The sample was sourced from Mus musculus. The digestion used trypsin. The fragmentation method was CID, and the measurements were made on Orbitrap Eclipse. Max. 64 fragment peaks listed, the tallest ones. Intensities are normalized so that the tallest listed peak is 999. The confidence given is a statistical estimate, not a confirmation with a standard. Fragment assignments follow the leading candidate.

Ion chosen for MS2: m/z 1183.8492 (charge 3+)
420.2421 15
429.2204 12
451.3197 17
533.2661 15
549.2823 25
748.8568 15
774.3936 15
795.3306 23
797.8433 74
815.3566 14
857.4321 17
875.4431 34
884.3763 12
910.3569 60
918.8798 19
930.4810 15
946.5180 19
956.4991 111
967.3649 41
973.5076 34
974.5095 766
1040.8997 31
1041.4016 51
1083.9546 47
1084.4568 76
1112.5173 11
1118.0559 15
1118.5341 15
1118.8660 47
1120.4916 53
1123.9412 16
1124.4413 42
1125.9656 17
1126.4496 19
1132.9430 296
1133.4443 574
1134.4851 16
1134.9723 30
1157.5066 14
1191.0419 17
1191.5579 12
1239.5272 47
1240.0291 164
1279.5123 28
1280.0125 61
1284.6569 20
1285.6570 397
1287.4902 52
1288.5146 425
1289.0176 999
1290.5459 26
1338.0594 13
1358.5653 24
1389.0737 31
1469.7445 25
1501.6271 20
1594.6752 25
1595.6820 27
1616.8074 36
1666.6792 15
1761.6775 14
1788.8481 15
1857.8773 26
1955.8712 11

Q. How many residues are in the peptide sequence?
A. The peptide has 28 residues.

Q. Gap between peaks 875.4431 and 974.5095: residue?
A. The gap comes to 99.0664. The residue that fits is valine (V), residue mass 99.0684.

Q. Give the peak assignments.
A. 533.2661 y4, 795.3306 y6, 910.3569 y7, 1120.4916 y9, 1287.4902 y10, 1594.6752 y13, 797.8433 y13++, 1761.6775 y14, 967.3649 y16++, 1040.8997 y17++, 1132.9430 y19++, 1288.5146 y22++, 1338.0594 y23++, 420.2421 b1, 549.2823 b2, 774.3936 b4, 875.4431 b5, 974.5095 b6, 1285.6570 b9, 1469.7445 b11, 1616.8074 b12, 1788.8481 b14, 1955.8712 b15, 748.8568 y13-H3PO4++, 1083.9546 y19-H3PO4++, 1123.9412 y19-H2O++, 1239.5272 y22-H3PO4++, 1279.5123 y22-H2O++, 1280.0125 y22-NH3++, 857.4321 b5-H2O, 956.4991 b6-H2O, 1857.8773 b15-H3PO4, 946.5180 a6, 1041.4016 y17++ isotope, 1084.4568 y19-H3PO4++ isotope, 1124.4413 y19-H2O++ isotope, 1133.4443 y19++ isotope, 1289.0176 y22++ isotope, 1595.6820 y13 isotope

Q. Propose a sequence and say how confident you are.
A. [TMTpro]-DEPQTVPDVPSFGDS[Phospho]PPLS[Phospho]PIDM[Oxidation]DTQER
Match confidence: 0.99

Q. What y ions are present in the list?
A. y4, y6, y7, y9, y10, y13, y14, y16, y17, y19, y22 and y23.